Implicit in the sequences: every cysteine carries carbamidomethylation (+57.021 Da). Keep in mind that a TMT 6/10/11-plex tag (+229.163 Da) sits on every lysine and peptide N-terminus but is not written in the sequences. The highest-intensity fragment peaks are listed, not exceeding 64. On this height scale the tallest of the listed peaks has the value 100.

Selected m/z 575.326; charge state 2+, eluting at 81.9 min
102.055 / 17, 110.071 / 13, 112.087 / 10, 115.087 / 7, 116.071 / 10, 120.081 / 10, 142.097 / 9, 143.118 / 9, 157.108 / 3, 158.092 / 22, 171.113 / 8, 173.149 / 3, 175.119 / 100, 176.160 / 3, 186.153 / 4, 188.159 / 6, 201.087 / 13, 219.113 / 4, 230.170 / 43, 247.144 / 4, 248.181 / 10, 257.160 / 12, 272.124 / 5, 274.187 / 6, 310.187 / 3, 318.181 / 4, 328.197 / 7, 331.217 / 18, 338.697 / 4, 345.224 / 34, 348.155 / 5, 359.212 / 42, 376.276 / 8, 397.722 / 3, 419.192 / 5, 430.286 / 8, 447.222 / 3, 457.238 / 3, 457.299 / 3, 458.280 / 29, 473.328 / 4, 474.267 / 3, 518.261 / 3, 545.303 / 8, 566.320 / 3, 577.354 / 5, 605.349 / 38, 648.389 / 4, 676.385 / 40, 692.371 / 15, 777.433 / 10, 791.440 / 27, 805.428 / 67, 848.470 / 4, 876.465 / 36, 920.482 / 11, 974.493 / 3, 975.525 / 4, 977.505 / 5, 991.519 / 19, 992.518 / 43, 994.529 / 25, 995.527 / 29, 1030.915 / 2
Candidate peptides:
1. EVFAEAVR	99%
Monoisotopic mass: 1148.6393 Da | Bond coverage: 7 of 7 | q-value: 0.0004 | Source protein: Rho-related GTP-binding protein RhoG (Rhog, P84096) | Residues: 167-174 | Species: Mus musculus | Observed mass: 1148.637 Da
Identified fragments: 102.055 (E immonium), 112.087 (R-NH3 immonium), 120.081 (F immonium), 143.118 (int AV-CO), 157.108 (y1-H2O), 158.092 (y1-NH3), 171.113 (int AV), 175.119 (y1), 201.087 (int AE), 219.113 (int FA), 230.170 (tag ion), 247.144 (int VF), 257.160 (y2-NH3), 272.124 (int AEA), 274.187 (y2), 318.181 (int VFA), 328.197 (y3-NH3), 331.217 (a1), 345.224 (y3), 348.155 (int FAE), 359.212 (b1), 419.192 (int FAEA), 430.286 (a2), 447.222 (int VFAE), 457.238 (y4-NH3), 458.280 (b2), 474.267 (y4), 545.303 (y5), 566.320 (p-H2O^2), 577.354 (a3), 605.349 (b3), 648.389 (a4), 676.385 (b4), 692.371 (y6), 777.433 (a5), 791.440 (y7), 805.428 (b5), 848.470 (a6), 876.465 (b6), 975.525 (b7)

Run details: This sample is of Mus musculus origin. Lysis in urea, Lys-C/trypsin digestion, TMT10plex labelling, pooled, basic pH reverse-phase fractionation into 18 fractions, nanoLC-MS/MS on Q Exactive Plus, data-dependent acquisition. Protease for the digest: trypsin. Fragmentation used: HCD.